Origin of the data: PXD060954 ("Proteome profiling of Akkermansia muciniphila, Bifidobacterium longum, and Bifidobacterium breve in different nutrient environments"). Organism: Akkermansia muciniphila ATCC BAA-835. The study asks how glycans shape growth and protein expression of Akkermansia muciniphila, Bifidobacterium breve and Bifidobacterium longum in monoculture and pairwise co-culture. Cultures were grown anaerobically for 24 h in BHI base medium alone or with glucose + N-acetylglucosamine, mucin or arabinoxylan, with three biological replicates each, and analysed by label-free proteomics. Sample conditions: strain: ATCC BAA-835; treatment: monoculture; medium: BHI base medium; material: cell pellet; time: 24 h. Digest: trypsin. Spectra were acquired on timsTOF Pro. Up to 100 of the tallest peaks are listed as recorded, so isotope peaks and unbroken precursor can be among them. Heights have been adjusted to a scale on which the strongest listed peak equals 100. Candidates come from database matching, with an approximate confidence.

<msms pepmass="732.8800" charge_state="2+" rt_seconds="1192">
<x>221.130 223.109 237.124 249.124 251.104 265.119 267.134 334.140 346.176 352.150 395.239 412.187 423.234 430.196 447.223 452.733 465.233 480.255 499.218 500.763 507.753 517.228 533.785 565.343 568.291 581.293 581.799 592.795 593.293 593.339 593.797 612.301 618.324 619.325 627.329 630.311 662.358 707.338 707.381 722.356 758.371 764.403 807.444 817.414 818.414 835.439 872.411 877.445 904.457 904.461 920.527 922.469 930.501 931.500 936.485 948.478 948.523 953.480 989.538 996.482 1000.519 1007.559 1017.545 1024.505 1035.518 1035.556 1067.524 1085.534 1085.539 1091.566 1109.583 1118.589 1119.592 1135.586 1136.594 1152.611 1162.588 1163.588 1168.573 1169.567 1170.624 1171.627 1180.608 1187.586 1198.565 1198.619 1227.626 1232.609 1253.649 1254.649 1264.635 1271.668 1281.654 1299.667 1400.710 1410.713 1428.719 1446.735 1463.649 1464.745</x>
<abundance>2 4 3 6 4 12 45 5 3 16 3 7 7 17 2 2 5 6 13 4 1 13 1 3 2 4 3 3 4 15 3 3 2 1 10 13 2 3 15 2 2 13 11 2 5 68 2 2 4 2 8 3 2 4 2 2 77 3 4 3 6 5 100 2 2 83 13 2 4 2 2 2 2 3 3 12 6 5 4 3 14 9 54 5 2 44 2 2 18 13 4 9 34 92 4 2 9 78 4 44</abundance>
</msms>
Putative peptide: LTAHGINGALSYTF [probable, 90%]
Formula: C67H101N17O20; Share of listed intensity explained: 75%; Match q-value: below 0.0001; Neutral mass: 1463.745 Da; Order not shown by the fragments: L1-H4
Fragment matches: y2 (267.13); y3 (430.20); y4 (517.23); y5 (630.31); y7 (758.37); y8 (872.41); b4 (423.23); b5 (480.26); b6 (593.34); b7 (707.38); b8 (764.40); b9 (835.44); b10 (948.52); b11 (1035.56); b12 (1198.62); b13 (1299.67); y2-H2O (249.12); y3-H2O (412.19); y4-H2O (499.22); y5-H2O (612.30); y10-H2O (1024.51); y12-H2O (1232.61); b9-NH3 (818.41); b10-NH3 (931.50); b11-H2O (1017.55); b12-H2O (1180.61); b13-H2O (1281.65); a4 (395.24); a6 (565.34); a9 (807.44); a10 (920.53); a11 (1007.56); a12 (1170.62); a13 (1271.67); precursor (1464.75); internal-SY-CO (223.11); internal-YT-CO (237.12); internal-SY (251.10); internal-YT (265.12); internal-SYT-H2O (334.14); internal-SYT (352.15); internal-LSYT (465.23); a12 isotope (1171.63)